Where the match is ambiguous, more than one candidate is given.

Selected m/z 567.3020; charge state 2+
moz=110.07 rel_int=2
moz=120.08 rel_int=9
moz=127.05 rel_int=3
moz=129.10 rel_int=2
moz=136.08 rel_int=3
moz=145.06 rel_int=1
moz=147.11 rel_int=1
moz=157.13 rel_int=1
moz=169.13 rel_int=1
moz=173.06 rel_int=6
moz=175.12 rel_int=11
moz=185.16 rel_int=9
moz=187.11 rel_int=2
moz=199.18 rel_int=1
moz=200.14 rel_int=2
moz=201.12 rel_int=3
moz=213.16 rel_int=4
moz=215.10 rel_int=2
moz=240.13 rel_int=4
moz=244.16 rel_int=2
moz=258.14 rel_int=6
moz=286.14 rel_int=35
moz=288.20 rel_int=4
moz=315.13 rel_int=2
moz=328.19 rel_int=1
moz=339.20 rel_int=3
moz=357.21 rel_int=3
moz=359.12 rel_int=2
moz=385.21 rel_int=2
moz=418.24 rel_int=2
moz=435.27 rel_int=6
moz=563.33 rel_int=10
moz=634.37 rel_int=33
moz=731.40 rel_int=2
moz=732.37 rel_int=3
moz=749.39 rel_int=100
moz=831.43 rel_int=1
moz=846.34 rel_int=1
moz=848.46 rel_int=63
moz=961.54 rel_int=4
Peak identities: {"imm F": 120.08, "a2": 145.06, "b2": 173.06, "y1": 175.12, "int(IV-28)": 185.16, "int(VD-28)": 187.11, "int(IV)": 213.16, "int(VD)": 215.10, "a3": 258.14, "b3": 286.14, "y2": 288.20, "int(DAQ)": 315.13, "int(DIV)": 328.19, "a4": 357.21, "b4": 385.21, "y3-17": 418.24, "y3": 435.27, "y4": 563.33, "y5": 634.37, "y6-17": 732.37, "y6": 749.39, "y7-17": 831.43, "y7": 848.46, "y8": 961.54}
Call: GDIVDAQFLR
Confidence: 99%
Could also be: none
Modifications: none | Chemical formula: C50H80N14O16 | Calculated monoisotopic mass: 1132.5877 Da | Matched intensity: 91% | Bond coverage: 8 of 9 | Residues the ladder does not order: G1-D2

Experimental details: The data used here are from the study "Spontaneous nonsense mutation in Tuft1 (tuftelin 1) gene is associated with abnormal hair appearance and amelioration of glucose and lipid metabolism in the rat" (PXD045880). Taxon: Rattus norvegicus. Protein cleavage by trypsin. The instrument in this experiment was Orbitrap Exploris 480; ions were fragmented by HCD.